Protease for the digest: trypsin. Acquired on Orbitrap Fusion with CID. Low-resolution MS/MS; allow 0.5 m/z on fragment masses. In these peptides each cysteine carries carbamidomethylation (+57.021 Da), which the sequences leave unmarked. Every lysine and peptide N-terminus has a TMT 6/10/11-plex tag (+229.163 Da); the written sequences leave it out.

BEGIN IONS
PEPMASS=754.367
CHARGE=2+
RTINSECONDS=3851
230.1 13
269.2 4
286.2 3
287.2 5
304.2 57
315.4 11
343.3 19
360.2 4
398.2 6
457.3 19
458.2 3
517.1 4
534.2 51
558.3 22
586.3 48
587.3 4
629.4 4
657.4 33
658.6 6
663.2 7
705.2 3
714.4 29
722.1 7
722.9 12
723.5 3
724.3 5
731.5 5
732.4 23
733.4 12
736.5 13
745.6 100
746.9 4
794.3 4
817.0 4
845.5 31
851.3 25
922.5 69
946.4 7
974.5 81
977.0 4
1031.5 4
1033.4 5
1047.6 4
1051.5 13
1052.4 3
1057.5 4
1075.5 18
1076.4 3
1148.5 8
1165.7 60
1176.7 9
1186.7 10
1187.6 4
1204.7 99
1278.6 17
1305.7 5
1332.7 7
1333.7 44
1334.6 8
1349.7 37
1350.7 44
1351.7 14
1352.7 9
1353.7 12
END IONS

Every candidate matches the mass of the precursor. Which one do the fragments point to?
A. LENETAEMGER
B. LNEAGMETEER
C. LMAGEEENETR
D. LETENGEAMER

Selected: B, LNEAGMETEER.

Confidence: 0.99
Annotation: y2 = 304.2; y4 = 534.2; y5 = 663.2; y6 = 794.3; y7 = 851.3; y8 = 922.5; y9 = 1051.5; y10 = 1165.7; b1 = 343.3; b2 = 457.3; b3 = 586.3; b4 = 657.4; b5 = 714.4; b6 = 845.5; b7 = 974.5; b8 = 1075.5; b9 = 1204.7; b10 = 1333.7; y2-H2O = 286.2; y2-NH3 = 287.2; y9-H2O = 1033.4; y10-NH3 = 1148.5; b8-H2O = 1057.5; b9-H2O = 1186.7; a1 = 315.4; a3 = 558.3; a4 = 629.4; a8 = 1047.6; a9 = 1176.7; a10 = 1305.7; parent-H2O++ = 745.6; b2 isotope = 458.2; b3 isotope = 587.3; y9 isotope = 1052.4; b8 isotope = 1076.4; b10 isotope = 1334.6